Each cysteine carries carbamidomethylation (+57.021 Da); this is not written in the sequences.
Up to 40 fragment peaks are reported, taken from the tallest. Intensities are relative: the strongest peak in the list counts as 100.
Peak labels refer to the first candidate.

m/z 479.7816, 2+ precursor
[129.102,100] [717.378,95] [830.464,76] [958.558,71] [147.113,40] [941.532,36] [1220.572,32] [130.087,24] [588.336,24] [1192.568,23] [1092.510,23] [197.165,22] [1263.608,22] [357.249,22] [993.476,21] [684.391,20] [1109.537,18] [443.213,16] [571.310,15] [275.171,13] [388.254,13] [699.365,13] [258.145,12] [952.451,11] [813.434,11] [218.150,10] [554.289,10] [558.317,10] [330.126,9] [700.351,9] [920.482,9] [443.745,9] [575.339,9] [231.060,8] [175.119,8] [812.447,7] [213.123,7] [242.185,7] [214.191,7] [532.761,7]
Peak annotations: 147.11 -> y1; 275.17 -> y2; 388.25 -> y3; 588.34 -> y5; 717.38 -> y6; 830.46 -> y7; 242.19 -> b2; 571.31 -> b5; 684.39 -> b6; 812.45 -> b7; 129.10 -> y1-H2O; 130.09 -> y1-NH3; 258.15 -> y2-NH3; 699.37 -> y6-H2O; 700.35 -> y6-NH3; 813.43 -> y7-NH3; 213.12 -> b4-NH3++; 554.29 -> b5-NH3; 214.19 -> a2; 958.56 -> parent; 443.21 -> internal-IEAE
Peptide candidates:
  KIEAELQK | 0.99
PTMs: none
Molecular formula: C42H75N11O14
Calculated mass: 957.5495 Da
Mass error: -0.9 ppm
Bonds covered: 6 of 7
Protein: Heterogeneous nuclear ribonucleoprotein U-like protein 1 (LOC113505054, A0A7E5WSU1)
Species: Trichoplusia ni
Neutral mass: 957.549 Da
Order not shown by the fragments: A4-E5

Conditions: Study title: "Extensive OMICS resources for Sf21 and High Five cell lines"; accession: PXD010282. Species listed for the study: Spodoptera frugiperda and Trichoplusia ni. Conditions of this sample: strain: High Five; material: cells; extract: tryptic peptides, high pH reversed-phase prefractionated; method: MaxQuant Andromeda peak list, HCD FTMS. Digestion was done with trypsin. Fragments with a clear isotope pattern were recalculated as singly charged ions.